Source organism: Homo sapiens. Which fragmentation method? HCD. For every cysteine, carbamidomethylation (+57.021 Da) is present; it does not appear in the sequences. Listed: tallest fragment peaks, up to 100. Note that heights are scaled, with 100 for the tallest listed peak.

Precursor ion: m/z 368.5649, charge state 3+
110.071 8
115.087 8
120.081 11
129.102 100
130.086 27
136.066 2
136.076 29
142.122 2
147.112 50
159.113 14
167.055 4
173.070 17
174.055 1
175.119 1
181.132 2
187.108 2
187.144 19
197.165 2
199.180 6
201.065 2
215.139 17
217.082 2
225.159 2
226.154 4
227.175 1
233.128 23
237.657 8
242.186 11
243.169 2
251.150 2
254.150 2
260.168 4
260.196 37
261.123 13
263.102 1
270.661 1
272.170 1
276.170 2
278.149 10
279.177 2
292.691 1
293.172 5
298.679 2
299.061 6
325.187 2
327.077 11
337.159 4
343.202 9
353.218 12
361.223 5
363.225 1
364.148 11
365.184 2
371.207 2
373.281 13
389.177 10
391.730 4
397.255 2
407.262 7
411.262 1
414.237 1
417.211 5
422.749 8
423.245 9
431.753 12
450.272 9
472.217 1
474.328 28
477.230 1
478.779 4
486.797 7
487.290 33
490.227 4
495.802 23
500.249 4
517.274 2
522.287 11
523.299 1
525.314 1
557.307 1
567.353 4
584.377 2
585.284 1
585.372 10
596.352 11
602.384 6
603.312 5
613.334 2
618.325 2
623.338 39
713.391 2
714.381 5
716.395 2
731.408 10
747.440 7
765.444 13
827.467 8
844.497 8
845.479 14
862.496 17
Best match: IKPYQTLIK (99%)
Modified residues: none
Precursor mass error: -2.0 ppm
Intensity explained: 65%
Cleavages seen: 8 of 8
Taxon: Homo sapiens
Order taken from the database: none
Fragment ions:
* 129.102 = y1-H2O
* 130.086 = y1-NH3
* 136.076 = Imm-Y
* 147.112 = y1
* 187.144 = y3^2
* 199.180 = LI-CO internal
* 215.139 = TL internal
* 225.159 = b2-NH3
* 226.154 = KP internal
* 227.175 = LI internal
* 233.128 = PY-CO internal
* 242.186 = b2
* 243.169 = y2-NH3
* 260.196 = y2
* 261.123 = PY internal
* 292.691 = y5-H2O^2
* 373.281 = y3
* 414.237 = b7-NH3^2
* 422.749 = b7^2
* 423.245 = y7-NH3^2
* 431.753 = y7^2
* 474.328 = y4
* 486.797 = y8-H2O^2
* 487.290 = y8-NH3^2
* 490.227 = PYQT internal
* 495.802 = y8^2
* 517.274 = KPYQ internal
* 584.377 = y5-H2O
* 602.384 = y5
* 603.312 = PYQTL internal
* 613.334 = b5-NH3
* 713.391 = b6-H2O
* 714.381 = b6-NH3
* 716.395 = PYQTLI internal
* 731.408 = b6
* 747.440 = y6-H2O
* 765.444 = y6
* 827.467 = b7-NH3
* 844.497 = b7
* 845.479 = y7-NH3
* 862.496 = y7